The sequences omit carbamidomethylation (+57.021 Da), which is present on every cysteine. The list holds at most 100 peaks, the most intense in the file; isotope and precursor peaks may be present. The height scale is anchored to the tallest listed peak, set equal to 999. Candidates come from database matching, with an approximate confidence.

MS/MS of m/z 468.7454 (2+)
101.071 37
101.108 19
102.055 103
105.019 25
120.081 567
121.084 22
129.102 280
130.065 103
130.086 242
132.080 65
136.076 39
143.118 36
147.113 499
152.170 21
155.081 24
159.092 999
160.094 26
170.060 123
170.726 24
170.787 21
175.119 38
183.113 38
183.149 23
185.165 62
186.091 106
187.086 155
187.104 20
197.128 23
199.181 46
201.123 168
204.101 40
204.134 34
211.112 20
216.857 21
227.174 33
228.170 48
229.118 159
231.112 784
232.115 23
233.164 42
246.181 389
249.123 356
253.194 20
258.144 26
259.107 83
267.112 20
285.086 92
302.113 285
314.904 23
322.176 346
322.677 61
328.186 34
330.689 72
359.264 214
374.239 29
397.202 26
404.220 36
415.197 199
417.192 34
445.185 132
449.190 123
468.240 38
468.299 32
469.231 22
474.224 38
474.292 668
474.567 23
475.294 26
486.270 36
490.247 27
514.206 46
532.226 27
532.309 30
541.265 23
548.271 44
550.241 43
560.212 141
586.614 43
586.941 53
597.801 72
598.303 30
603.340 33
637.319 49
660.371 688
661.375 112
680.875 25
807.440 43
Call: EFWDIVK
Confidence: secure
Lower-ranked matches: none found
Modified residues: none
Elemental formula: C46H65N9O12
Intensity explained: 69%
Bond coverage: 6 of 6
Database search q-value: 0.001
Source protein: fumarate hydratase (AXG93_1660s1030, A0A176VTA3)
Precursor neutral mass: 935.476 Da
Peak identities: 101.11: imm. K; 102.06: a1; 120.08: imm. F; 121.08: imm. F M+1; 129.10: y1-H2O; 130.09: y1-NH3; 147.11: y1; 159.09: imm. W; 160.09: imm. W M+1; 201.12: int. DI-CO; 228.17: y2-H2O; 229.12: int. DI; 246.18: y2; 249.12: a2; 259.11: b2-H2O; 302.11: int. WD; 322.18: y5-NH3++; 322.68: y5-NH3++ M+1; 328.19: int. DIV; 330.69: y5++; 359.26: y3; 404.22: y6++; 415.20: int. WDI; 445.19: b3-H2O; 474.29: y4; 475.29: y4 M+1; 560.21: b4-H2O; 660.37: y5; 661.38: y5 M+1; 807.44: y6

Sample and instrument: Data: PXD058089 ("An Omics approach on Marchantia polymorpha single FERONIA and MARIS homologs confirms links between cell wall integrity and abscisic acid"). Organism(s): Marchantia polymorpha. Conditions of this sample: run type: fraction series; material: thallus with rhizoids; pooled conditions: Tak-1, Tak-2, Mpfer-1, Mpmri-1; extract: strong cation exchange fractionation; fraction: SCX fraction 7. The protease used was trypsin. Fragmentation was carried out by HCD, with Q Exactive Plus as the instrument.